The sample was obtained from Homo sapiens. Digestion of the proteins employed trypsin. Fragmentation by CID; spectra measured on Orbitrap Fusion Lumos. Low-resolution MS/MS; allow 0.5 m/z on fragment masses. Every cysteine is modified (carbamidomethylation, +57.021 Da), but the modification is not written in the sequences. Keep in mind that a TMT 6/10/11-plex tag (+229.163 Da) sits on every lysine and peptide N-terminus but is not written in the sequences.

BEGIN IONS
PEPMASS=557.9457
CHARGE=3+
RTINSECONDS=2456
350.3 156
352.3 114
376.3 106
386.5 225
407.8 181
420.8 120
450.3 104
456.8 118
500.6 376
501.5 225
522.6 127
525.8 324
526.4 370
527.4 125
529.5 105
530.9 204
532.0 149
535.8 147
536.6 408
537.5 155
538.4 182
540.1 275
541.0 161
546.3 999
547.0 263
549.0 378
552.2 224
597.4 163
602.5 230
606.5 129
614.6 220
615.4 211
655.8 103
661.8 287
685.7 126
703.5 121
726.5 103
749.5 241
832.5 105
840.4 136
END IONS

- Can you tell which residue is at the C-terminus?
  Arginine (R)

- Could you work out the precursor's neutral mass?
  1670.815 Da, the result of (m/z minus 1.00728) times 3.

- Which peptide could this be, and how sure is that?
  TGTLTENEM(ox)QFR, probability 99%

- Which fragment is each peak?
  420.8 y(6)^2, 450.3 y(3), 535.8 y(8)^2, 538.4 b(8)^2, 552.2 precursor-H2O^3, 597.4 y(4), 602.5 b(4), 703.5 b(5), 726.5 y(5), 749.5 b(11)^2, 832.5 b(6), 840.4 y(6)

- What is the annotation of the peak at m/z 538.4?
  The signal at m/z 538.4 is annotated b(8)^2: the first 8 residues (TGTLTENE), charge 2+.

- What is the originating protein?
  Phospholipid-transporting ATPase IF (ATP11B, Q9Y2G3), residues 409 to 420.

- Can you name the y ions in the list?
  y3, y4, y5, y6 and y8.

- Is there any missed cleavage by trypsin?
  Zero.